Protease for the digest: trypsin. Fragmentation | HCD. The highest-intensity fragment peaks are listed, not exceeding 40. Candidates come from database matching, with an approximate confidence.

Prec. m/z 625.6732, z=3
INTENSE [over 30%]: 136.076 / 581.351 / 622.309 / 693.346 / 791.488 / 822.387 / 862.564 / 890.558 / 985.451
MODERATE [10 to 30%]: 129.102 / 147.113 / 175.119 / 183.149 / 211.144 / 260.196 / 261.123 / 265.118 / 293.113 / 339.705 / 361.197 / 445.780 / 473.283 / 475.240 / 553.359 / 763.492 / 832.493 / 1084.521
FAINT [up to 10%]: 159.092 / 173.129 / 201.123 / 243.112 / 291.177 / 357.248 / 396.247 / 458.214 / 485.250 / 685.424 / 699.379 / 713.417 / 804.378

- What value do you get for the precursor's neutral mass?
  It comes to 1873.998 Da, via (m/z − 1.00728) × 3.

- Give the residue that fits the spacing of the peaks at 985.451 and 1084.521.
  The step is 99.070; valine (V) has residue mass 99.068 and matches it.

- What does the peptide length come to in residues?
  Residues: 15.

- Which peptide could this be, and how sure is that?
    [Carbamyl]-RPKGVPLVYEAFNWR, probability 0.99

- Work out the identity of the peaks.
  136.076 is immonium Y; 159.092 is immonium W; 175.119 is y_1+; 183.149 is internal-PL-CO; 211.144 is internal-PL; 265.118 is internal-YE-CO; 291.177 is b_5++; 293.113 is internal-YE; 339.705 is b_6++; 361.197 is y_2+; 396.247 is b_7++; 445.780 is b_8++; 458.214 is y_3-NH3+; 475.240 is y_3+; 553.359 is a_5+; 581.351 is b_5+; 622.309 is y_4+; 693.346 is y_5+; 763.492 is a_7+; 791.488 is b_7+; 804.378 is y_6-H2O+; 822.387 is y_6+; 862.564 is a_8+; 890.558 is b_8+; 985.451 is y_7+; 1084.521 is y_8+

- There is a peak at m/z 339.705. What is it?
  It is b_6++ at m/z 339.705: the first 6 residues (RPKGVP), charge 2+.